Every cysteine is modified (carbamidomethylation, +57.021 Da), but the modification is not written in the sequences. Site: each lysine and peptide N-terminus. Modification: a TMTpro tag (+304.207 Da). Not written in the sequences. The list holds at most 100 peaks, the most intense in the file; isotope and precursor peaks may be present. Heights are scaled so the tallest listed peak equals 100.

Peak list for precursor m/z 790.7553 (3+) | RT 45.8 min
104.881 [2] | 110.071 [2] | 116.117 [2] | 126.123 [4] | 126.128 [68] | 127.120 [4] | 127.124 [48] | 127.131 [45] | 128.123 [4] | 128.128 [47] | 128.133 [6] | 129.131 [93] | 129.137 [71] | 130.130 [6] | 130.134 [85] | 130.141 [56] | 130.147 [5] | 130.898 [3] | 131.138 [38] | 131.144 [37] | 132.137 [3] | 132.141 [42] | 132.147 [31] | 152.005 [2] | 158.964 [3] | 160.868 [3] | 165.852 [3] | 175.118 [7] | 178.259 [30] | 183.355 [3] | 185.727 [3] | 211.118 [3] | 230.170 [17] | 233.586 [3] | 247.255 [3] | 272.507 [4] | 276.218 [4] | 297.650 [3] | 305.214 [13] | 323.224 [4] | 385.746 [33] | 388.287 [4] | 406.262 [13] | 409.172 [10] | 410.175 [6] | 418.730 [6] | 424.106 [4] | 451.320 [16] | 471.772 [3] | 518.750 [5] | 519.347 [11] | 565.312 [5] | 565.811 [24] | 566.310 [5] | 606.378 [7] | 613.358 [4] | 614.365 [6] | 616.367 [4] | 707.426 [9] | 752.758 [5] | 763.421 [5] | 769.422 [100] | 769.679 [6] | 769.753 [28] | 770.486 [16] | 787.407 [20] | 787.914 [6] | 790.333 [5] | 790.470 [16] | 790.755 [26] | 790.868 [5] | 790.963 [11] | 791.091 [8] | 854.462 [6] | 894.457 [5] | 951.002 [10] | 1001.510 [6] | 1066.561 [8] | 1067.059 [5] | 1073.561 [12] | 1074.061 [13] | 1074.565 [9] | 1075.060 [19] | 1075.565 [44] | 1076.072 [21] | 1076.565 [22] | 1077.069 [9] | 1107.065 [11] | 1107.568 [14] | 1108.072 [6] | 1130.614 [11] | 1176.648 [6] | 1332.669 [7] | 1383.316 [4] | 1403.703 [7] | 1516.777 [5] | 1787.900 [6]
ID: TLSTM[Oxidation]IASDTSGDYRK
Probability: 99%
Modified residues: oxidation on M5; Monoisotopic mass: 2369.2394 Da; Mass error: +2.0 ppm; Cleavages seen: 11 of 15; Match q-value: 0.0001; From protein: Annexin A7 (Anxa7, Q07076); Residues: 440-455; Observed mass: 2369.244 Da; Residues whose order the peaks leave open: S8-D9, T10-S11, G12-D13, Y14-R15
Marked peaks: 126.12 = tag reporter; 126.13 = tag reporter; 127.12 = tag reporter; 127.12 = tag reporter; 127.13 = tag reporter; 128.12 = tag reporter; 128.13 = tag reporter; 128.13 = tag reporter; 129.13 = tag reporter; 129.14 = tag reporter; 130.13 = tag reporter; 130.13 = tag reporter; 130.14 = tag reporter; 130.15 = tag reporter; 131.14 = tag reporter; 131.14 = tag reporter; 132.14 = tag reporter; 132.14 = tag reporter; 132.15 = tag reporter; 305.21 = tag ion; 385.75 = y3 2+; 406.26 = b1; 451.32 = y1; 471.77 = y5 2+; 519.35 = b2; 565.81 = y7 2+; 566.31 = y7 2+ 13C; 606.38 = b3; 707.43 = b4; 769.42 = precursor-CH4SO 3+; 769.75 = precursor-CH4SO 3+ 13C; 770.49 = y3; 790.76 = precursor 3+; 791.09 = precursor 3+ 13C; 854.46 = b5; 1130.61 = y7; 1176.65 = b9-CH4SO; 1332.67 = y9; 1403.70 = y10; 1787.90 = y14-CH4SO

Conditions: This one is from Mus musculus. Protease for the digest: trypsin. Note that the data were acquired on Orbitrap Fusion Lumos with HCD fragmentation.